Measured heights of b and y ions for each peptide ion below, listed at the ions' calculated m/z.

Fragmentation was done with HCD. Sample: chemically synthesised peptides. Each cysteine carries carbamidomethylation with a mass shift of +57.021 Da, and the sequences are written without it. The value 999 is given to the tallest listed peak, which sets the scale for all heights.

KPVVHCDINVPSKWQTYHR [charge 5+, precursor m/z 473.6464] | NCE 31
156.593	21	y2^2
175.119	252	y1
226.155	46	b2
312.178	201	y2
340.179	27	y7^3
401.540	244	y9^3
418.708	303	b7^2
424.292	50	b4
445.717	47	y6^2
475.241	397	y3
475.250	397	b8^2
509.764	213	y7^2
510.272	130	y12^3
532.271	496	b9^2
553.281	390	y8^2
554.292	66	b14^3
576.289	158	y4
601.807	999	y9^2
704.347	227	y5
822.418	54	y13^2
836.408	55	b7
890.427	259	y6
1105.554	47	y8

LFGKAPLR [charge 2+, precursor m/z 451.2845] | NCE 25
175.119	60	y1
261.160	174	b2
288.203	3	y2
292.698	33	y5^2
318.181	41	b3
321.208	337	y6^2
385.256	171	y3
394.742	710	y7^2
446.276	39	b4
456.293	386	y4
517.313	48	b5
584.388	85	y5
641.409	999	y6
788.478	112	y7

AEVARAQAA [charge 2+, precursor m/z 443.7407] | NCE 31
161.092	153	y2
201.087	562	b2
300.155	50	b3
516.289	74	y5
527.294	58	b5
587.326	495	y6
598.331	51	b6
686.394	999	y7
726.389	193	b7
797.426	55	b8
815.437	75	y8

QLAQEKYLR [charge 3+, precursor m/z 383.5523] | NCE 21
175.119	29	y1
226.137	11	y3^2
242.150	14	b2
288.203	57	y2
290.184	40	y4^2
313.187	33	b3
354.706	111	y5^2
418.735	155	y6^2
451.266	192	y3
454.253	999	y7^2
487.769	5	b8^2
510.795	120	y8^2
579.361	48	y4
708.404	57	y5
836.462	6	y6